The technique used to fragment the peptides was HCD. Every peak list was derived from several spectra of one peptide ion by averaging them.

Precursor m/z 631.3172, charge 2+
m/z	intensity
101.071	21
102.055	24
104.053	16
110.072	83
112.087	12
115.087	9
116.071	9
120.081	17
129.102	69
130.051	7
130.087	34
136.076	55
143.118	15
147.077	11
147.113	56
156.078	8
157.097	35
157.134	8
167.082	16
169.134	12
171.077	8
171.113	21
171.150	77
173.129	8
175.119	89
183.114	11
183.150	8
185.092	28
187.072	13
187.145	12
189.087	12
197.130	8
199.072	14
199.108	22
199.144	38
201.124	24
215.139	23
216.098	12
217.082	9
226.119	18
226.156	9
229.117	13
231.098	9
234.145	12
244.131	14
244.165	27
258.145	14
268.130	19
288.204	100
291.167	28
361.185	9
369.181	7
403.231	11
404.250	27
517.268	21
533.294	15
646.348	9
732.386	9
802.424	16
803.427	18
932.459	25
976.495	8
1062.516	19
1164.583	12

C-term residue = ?
It is lysine (K).

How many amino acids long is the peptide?
It has 12 residues.

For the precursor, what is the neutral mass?
1260.620 Da, obtained as 2 × (m/z − 1.00728).

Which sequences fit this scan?
PSTNDTIEIGSK (99%)

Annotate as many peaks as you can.
y1 147.113; y2 234.145; y3 291.167; y4 404.250; y5 533.294; y9 976.495; y11 1164.583; b2 185.092; y1-H2O 129.102; y1-NH3 130.087; b2-H2O 167.082; b3-H2O 268.130; a2 157.097; a3 258.145; immonium E 102.055

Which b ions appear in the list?
b2.

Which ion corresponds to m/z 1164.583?
m/z 1164.583 corresponds to y11, i.e. the last 11 residues (STNDTIEIGSK), charge 1+.